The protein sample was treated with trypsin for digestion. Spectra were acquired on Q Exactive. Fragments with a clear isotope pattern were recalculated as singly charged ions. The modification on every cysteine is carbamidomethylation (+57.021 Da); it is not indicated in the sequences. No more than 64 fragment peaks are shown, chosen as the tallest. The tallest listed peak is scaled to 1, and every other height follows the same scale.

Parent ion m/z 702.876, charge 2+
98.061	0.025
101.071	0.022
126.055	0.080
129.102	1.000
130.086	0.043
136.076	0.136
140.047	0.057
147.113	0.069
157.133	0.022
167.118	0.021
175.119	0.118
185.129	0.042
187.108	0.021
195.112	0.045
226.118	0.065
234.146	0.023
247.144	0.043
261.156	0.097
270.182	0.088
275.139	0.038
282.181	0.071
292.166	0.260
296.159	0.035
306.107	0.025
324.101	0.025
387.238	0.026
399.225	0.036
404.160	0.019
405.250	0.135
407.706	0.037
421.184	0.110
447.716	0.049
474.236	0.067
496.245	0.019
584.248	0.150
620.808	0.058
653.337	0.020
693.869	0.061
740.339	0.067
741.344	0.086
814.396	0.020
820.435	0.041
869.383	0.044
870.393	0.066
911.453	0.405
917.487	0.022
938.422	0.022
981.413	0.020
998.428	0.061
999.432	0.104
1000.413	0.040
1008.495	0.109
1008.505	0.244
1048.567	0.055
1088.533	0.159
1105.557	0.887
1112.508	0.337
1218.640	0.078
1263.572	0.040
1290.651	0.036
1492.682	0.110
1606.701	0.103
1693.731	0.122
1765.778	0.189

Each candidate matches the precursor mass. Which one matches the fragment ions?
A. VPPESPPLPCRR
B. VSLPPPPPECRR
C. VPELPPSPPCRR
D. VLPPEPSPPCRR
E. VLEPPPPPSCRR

B, that is, VSLPPPPPECRR.

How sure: near certain, 99%
Identified fragments: 1105.557 y9 | 911.453 y7 | 292.166 PPP internal | 1008.505 y8 | 1088.533 y9-17 | 405.250 LPPP internal | 175.119 y1 | 1218.640 y10 | 282.181 b3-18 | 693.869 prec-18^2 | 447.716 y7-17^2 | 407.706 y6^2 | 187.108 b2 | 814.396 y6 | 653.337 y11^2 | 496.245 y8-17^2